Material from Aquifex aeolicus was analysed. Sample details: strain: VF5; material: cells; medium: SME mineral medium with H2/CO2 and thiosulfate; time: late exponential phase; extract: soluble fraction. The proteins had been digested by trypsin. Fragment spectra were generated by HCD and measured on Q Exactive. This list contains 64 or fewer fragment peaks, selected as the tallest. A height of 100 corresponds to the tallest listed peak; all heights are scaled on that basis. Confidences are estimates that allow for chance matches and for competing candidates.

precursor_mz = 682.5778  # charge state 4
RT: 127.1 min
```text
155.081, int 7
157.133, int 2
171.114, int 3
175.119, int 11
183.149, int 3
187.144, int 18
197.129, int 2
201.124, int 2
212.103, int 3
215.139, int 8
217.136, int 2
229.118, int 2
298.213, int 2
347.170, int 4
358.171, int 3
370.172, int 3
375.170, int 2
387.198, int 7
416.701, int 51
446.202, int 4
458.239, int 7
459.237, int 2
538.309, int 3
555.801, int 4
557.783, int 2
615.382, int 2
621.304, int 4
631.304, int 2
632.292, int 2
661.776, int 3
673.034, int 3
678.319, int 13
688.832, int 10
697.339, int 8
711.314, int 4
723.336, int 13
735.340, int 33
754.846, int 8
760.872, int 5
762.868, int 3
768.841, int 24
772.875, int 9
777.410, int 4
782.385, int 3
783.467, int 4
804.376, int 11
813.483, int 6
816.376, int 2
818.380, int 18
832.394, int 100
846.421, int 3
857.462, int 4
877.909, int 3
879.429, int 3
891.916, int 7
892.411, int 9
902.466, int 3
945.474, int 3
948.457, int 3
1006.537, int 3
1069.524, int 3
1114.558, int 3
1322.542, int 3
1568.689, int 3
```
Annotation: 155.081 -> internal PG, 175.119 -> y1, 187.144 -> a2, 197.129 -> b2-H2O, 212.103 -> internal PGG, 215.139 -> b2, 370.172 -> y3-NH3, 375.170 -> internal PGGY, 387.198 -> y3, 416.701 -> y8^2, 446.202 -> internal PGGYA, 458.239 -> y4, 557.783 -> b9^2, 621.304 -> y5, 631.304 -> b10^2, 678.319 -> y6, 688.832 -> b11^2, 735.340 -> y7, 768.841 -> b12^2, 818.380 -> b13^2, 832.394 -> y8, 857.462 -> b7, 891.916 -> b14^2, 892.411 -> b14^2+i, 945.474 -> y9, 948.457 -> b15^2, 1114.558 -> b9
Assignment: TIKDVYHQEFDC[Carbamidomethyl]VFIPGGYAPDR [near certain]
Chemical formula: C124H179N31O37S
Theoretical neutral mass: 2726.2799 Da
Matched intensity: 71%
Bonds covered: 15 of 22
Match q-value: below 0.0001
Source protein: Protease I (pfpI, O66869)
Protein positions: 54-76
Measured neutral mass: 2726.282 Da